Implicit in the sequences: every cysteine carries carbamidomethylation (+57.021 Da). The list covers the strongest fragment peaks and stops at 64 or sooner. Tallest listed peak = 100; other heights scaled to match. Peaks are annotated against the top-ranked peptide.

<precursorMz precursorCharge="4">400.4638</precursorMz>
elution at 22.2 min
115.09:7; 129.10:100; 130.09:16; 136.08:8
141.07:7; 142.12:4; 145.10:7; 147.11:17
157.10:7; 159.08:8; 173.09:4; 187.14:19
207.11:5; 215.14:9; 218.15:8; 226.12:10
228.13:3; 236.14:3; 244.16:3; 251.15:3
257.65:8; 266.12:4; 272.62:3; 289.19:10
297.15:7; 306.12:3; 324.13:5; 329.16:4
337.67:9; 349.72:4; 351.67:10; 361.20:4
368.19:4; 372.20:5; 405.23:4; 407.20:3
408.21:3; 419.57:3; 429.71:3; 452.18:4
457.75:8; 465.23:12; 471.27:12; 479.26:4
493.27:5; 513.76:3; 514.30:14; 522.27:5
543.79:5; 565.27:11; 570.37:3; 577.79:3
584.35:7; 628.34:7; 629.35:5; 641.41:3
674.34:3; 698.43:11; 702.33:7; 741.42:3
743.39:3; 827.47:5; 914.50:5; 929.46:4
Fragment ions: {"514.30": "y4", "257.65": "y4++"}
Call: QELEELKSQEIPR, 0.40
Neutral mass: 1597.826 Da
Probable second peptide in the scan: ITASEGAGRLPK/3 at m/z 400.56, with y1 147.11, b2 215.14, y2 244.16, y5 570.37, y6 641.41, y7 698.43, y8 827.47, y9 914.50

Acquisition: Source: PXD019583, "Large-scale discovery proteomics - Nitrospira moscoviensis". Taxonomy: Nitrospira moscoviensis. Recorded for this sample: run type: fraction series; strain: M-1; genome: NZ_CP011801.1; material: cells; medium: NOB mineral salts medium with nitrite; setting: membrane bioreactor, steady state; extract: soluble protein fraction, high pH reversed-phase fractionated; fraction: high pH fraction 3. Digested with trypsin. For these measurements the instrument was Q Exactive.